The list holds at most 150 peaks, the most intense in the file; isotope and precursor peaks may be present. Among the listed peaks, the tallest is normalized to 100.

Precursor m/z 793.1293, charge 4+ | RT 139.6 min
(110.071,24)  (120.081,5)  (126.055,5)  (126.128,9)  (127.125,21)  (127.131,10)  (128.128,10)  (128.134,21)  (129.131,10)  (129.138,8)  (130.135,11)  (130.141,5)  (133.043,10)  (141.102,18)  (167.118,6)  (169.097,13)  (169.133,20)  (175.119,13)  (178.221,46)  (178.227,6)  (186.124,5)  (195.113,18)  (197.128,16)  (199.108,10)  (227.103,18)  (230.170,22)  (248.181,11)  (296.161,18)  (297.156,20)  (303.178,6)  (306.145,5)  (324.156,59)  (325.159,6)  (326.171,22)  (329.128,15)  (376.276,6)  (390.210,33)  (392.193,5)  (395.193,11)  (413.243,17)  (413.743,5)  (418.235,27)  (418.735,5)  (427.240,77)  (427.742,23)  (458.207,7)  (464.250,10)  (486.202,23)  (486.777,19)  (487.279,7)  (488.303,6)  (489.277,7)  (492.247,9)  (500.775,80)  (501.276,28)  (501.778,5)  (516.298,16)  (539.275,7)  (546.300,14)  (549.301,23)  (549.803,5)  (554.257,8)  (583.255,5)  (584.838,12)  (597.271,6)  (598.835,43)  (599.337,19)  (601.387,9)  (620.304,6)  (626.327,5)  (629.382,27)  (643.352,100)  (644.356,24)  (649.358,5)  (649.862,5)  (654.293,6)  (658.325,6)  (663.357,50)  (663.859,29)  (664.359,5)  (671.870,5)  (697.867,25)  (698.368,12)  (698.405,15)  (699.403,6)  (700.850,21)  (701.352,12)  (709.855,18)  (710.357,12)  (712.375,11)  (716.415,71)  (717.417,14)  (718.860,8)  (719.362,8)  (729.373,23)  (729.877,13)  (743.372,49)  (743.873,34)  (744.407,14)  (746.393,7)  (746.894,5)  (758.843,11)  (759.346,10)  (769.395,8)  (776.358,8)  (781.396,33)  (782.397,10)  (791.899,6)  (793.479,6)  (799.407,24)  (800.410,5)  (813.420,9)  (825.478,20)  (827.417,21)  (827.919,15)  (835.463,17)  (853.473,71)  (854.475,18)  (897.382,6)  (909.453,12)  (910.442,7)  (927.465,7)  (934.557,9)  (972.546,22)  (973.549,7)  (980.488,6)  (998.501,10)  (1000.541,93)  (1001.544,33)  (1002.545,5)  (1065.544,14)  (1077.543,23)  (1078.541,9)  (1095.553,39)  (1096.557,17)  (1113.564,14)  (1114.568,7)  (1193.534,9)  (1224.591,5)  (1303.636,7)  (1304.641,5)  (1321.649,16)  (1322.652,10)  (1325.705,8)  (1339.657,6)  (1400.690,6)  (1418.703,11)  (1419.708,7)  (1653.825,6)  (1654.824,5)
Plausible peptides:
1. [TMT6plex]-ANTLSHFPVEC[Carbamidomethyl]PAPPEPAQSS[Phospho]PGVSQR [0.90]
2. [TMT6plex]-ANTLSHFPVEC[Carbamidomethyl]PAPPEPAQS[Phospho]SPGVSQR [0.10]
Modified residues: a TMT 6/10/11-plex tag on the N-terminus, carbamidomethylation on C11 and phosphorylation on S21 | Molecular formula: C131[13C]4H211N37[15N]O46PS | Precursor error: -0.7 ppm | Intensity explained: 77% | Bonds covered: 18 of 26 | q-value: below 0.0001 | Precursor neutral mass: 3168.488 Da | Order not shown by the fragments: A1-T3, P12-A13, P14-E16, P17-Q19, S20-S21
Fragment ions for the leading candidate: y1 175.119 | y2 303.178 | y3 390.210 | y4 489.277 | y5 546.300 | y6 643.352 | y8 897.382 | y11 1193.534 | y11²⁺ 597.271 | y14²⁺ 758.843 | b3 516.298 | b4 629.382 | b5 716.415 | b6 853.473 | b6²⁺ 427.240 | b7 1000.541 | b7²⁺ 500.775 | b8²⁺ 549.301 | b9²⁺ 598.835 | b10 1325.705 | b10²⁺ 663.357 | b11²⁺ 743.372 | b13 1653.825 | b13²⁺ 827.417 | y6-NH3 626.327 | y7-H3PO4 712.375 | y8-H3PO4 799.407 | y9-H3PO4 927.465 | y10-H3PO4 998.501 | y11-H3PO4 1095.553 | y12-H3PO4 1224.591 | y13-H3PO4 1321.649 | y14-H3PO4 1418.703 | y14-H3PO4²⁺ 709.855 | b5-H2O 698.405 | b6-H2O 835.463 | b6-H2O²⁺ 418.235 | a3 488.303 | a4 601.387 | a6 825.478 | a7 972.546 | int. PA-CO 141.102 | int. PP-CO 167.118 | int. PA 169.097 | int. PV-CO 169.133 | int. PP 195.113 | int. PV 197.128 | int. PE-CO 199.108 | int. PE 227.103 | int. PAQ 297.156 | int. PPE-H2O 306.145 | int. PPE 324.156 | int. PVE 326.171 | int. C[Carbamidomethyl]PA 329.128 | int. APPE 395.193 | int. PVEC[Carbamidomethyl] 486.202 | int. PAPPE 492.247 | int. PVEC[Carbamidomethyl]P 583.255 | int. PPEPAQ 620.304 | int. PVEC[Carbamidomethyl]PA 654.293 | immonium H 110.071 | immonium F 120.081 | immonium C(cam) 133.043 | tag ion 230.170 | tag reporter 126.128 | tag reporter 127.125 | tag reporter 127.131 | tag reporter 128.128 | tag reporter 128.134 | tag reporter 129.131 | tag reporter 129.138 | tag reporter 130.135 | tag reporter 130.141 | int. PPE+i 325.159 | b6-H2O²⁺+i 418.735 | b6²⁺+i 427.742 | b7²⁺+i 501.276 | b7²⁺+2i 501.778 | b8²⁺+i 549.803 | b9²⁺+i 599.337 | y6+i 644.356 | b10²⁺+i 663.859 | b10²⁺+2i 664.359 | b5-H2O+i 699.403 | y14-H3PO4²⁺+i 710.357 | b5+i 717.417 | b11²⁺+i 743.873 | y14²⁺+i 759.346 | y8-H3PO4+i 800.410 | b13²⁺+i 827.919 | b6+i 854.475 | a7+i 973.549 | b7+i 1001.544 | b7+2i 1002.545 | y11-H3PO4+i 1096.557 | y13-H3PO4+i 1322.652 | y14-H3PO4+i 1419.708 | b13+i 1654.824

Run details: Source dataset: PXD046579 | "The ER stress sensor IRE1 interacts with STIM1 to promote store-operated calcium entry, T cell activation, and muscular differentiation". Derived from Mus musculus. Recorded for this sample: strain: mouse embryonic fibroblasts; material: cells; medium: 25 mM glucose medium; extract: Fe-NTA phosphopeptide enrichment; mixed genotypes: IRE1 knockout and IRE1 knockout with IRE1-HA re-expression. Proteins were digested with trypsin. Setup: Orbitrap Fusion Lumos, HCD.